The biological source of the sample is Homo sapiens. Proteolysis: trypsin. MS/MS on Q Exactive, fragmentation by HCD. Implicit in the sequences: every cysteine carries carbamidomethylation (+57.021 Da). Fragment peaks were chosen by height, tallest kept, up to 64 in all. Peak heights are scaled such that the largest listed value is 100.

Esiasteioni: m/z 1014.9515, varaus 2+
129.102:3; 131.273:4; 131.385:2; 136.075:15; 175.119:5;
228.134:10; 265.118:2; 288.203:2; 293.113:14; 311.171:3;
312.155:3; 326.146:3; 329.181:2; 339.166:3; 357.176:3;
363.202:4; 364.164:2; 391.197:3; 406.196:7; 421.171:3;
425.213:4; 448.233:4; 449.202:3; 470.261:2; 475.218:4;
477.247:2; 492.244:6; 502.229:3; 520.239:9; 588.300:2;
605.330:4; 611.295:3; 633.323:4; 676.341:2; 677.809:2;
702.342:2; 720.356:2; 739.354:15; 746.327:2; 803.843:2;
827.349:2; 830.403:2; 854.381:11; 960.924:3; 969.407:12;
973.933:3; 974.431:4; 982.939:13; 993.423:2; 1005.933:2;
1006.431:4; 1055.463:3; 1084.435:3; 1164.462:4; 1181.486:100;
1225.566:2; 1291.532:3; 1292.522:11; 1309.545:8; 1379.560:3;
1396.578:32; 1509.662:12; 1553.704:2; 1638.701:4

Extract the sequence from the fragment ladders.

The precursor appears at m/z 1014.9515 with charge 2+; its neutral mass is 2027.888 Da.

Beginning at water plus a proton (19.018), read the y ions from the C-terminus:
y1 175.119: +156.101 = R
y2 288.203: +113.084 = L/I
y3 448.233: +160.030 = C(+57.02)
y4 611.295: +163.062 = Y
y5 739.354: +128.059 = Q
y6 854.381: +115.027 = D
y7 969.407: +115.026 = D
y8 1084.435: +115.028 = D
y9 1181.486: +97.051 = P
y10 1309.545: +128.059 = Q
y11 1396.578: +87.033 = S
y12 1509.662: +113.084 = L/I
y13 1638.701: +129.039 = E
MH+ - last y ion: 390.19 = a gap, left open

b series (read from the N-terminus; start 1.007, a proton):
b? 228.134: +227.127 = a gap, perhaps A + R, or L/I + N, or Q + V
b? 391.197: +163.063 = Y
b? 520.239: +129.042 = E
b? 633.323: +113.084 = L/I
b? 720.356: +87.033 = S

From these steps alone: [227.127 Da]YELSQPDDDQYCLR. Each L may be isoleucine.

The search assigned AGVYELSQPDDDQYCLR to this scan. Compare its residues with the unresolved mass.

227.127: AGV, 227.127 by calculation
Calculated mass 2027.889 Da; observed 2027.888 Da.

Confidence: very high
Matched peaks: 1181.486 y9 | 1396.578 y11 | 739.354 y5 | 136.075 immonium Y | 293.113 YE internal | 1509.662 y12 | 969.407 y7 | 1292.522 y10-NH3 | 854.381 y6 | 228.134 b3 | 520.239 b5 | 1309.545 y10 | 406.196 YEL internal | 492.244 a5 | 175.119 y1 | 633.323 b6 | 1638.701 y13 | 363.202 a4 | 605.330 a6 | 1006.431 precursor-NH3^2 | 1164.462 y9-NH3 | 448.233 y3 | 1084.435 y8 | 1379.560 y11-NH3 | 1291.532 y10-H2O | 611.295 y4 | 502.229 b5-H2O | 449.202 GVYE internal | 311.171 LSQ-H2O internal | 391.197 b4 | 329.181 LSQ internal | 720.356 b7 | 746.327 y12-H2O^2 | 288.203 y2 | 265.118 YE-CO internal | 702.342 b7-H2O | 830.403 b8-H2O